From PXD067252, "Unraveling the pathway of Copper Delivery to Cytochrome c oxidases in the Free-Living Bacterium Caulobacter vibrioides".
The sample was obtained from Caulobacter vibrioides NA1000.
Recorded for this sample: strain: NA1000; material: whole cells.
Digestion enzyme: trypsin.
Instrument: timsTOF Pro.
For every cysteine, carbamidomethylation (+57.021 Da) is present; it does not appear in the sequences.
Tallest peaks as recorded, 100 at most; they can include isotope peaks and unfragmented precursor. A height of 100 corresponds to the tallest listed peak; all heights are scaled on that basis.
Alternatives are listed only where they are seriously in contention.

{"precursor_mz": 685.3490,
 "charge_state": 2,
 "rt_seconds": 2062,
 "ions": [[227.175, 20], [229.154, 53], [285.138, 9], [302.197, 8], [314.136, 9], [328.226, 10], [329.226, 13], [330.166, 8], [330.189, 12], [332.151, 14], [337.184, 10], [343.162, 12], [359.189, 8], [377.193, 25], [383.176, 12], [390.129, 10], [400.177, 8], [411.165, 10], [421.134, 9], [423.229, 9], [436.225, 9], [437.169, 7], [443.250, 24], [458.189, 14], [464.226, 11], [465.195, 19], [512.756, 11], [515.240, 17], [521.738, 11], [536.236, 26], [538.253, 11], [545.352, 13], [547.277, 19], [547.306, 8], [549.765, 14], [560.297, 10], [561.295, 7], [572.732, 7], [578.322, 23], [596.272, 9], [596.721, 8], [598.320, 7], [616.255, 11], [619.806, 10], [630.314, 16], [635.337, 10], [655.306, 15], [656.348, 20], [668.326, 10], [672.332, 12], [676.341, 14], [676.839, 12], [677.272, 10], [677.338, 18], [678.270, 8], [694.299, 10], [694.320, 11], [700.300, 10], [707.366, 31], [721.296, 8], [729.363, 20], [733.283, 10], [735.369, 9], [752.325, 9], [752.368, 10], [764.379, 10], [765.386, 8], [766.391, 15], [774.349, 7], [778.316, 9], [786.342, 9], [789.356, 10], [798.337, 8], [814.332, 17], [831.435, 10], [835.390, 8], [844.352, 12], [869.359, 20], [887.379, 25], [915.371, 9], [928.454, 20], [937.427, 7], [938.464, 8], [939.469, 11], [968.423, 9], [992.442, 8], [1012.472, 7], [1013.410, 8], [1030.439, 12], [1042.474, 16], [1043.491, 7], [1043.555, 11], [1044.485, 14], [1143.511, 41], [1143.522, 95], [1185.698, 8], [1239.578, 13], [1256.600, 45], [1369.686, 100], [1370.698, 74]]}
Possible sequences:
* ILTDYGFHGHPL [very high, 99%]
Elemental formula: C65H92N16O17
Monoisotopic mass: 1368.6826 Da
Intensity explained: 39%
Cleavages seen: 10 of 11
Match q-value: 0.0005
Protein: NADH-quinone oxidoreductase subunit C (nuoC, Q9A6X2)
Location: 132-143
Precursor neutral mass: 1368.683 Da
Specificity: one end was not made by the enzyme
Assigned peaks:
227.18 b_2
229.15 y_2
328.23 b_3
330.17 internal LTD
423.23 y_4
437.17 internal TDYG
443.25 b_4
464.23 y_8²⁺
521.74 y_9²⁺
560.30 y_5
619.81 b_11²⁺
676.34 parent-H2O²⁺
676.84 parent-H2O²⁺ M+1
677.34 parent-H2O²⁺ M+2
707.37 y_6
764.38 y_7
765.39 y_7 M+1
1042.47 y_9
1143.52 y_10
1256.60 y_11
1369.69 parent
1370.70 parent M+1